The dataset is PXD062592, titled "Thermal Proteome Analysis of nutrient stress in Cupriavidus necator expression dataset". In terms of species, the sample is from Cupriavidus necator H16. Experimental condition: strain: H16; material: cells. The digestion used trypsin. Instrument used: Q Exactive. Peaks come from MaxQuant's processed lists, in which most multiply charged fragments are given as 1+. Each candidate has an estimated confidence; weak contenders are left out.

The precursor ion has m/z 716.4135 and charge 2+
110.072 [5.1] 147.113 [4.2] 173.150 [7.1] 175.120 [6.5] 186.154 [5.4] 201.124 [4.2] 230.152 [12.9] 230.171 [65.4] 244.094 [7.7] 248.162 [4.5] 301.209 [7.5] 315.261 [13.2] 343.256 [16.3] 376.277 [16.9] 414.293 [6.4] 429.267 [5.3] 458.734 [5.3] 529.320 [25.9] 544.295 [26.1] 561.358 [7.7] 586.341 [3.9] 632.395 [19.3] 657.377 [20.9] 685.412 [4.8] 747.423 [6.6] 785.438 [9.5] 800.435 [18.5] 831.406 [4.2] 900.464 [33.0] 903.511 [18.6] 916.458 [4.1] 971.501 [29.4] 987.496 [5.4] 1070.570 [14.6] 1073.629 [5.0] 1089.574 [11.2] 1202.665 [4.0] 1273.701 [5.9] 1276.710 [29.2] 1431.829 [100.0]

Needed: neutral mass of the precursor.
1430.812 Da, the result of (m/z minus 1.00728) times 2.

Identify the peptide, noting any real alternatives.
#1 [TMT6plex]-IADGVDAGQK[TMT6plex], firm

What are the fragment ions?
| m/z | ion |
|---|---|
| 230.171 | tag ion |
| 244.094 | internal-ADG |
| 315.261 | a1 |
| 343.256 | b1 |
| 376.277 | y1 |
| 414.293 | b2 |
| 529.320 | b3 |
| 561.358 | y3 |
| 586.341 | b4 |
| 632.395 | y4 |
| 685.412 | b5 |
| 747.423 | y5 |
| 800.435 | b6 |
| 903.511 | y7 |
| 1089.574 | y9 |
| 1431.829 | p |

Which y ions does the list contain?
y1, y3, y4, y5, y7 and y9.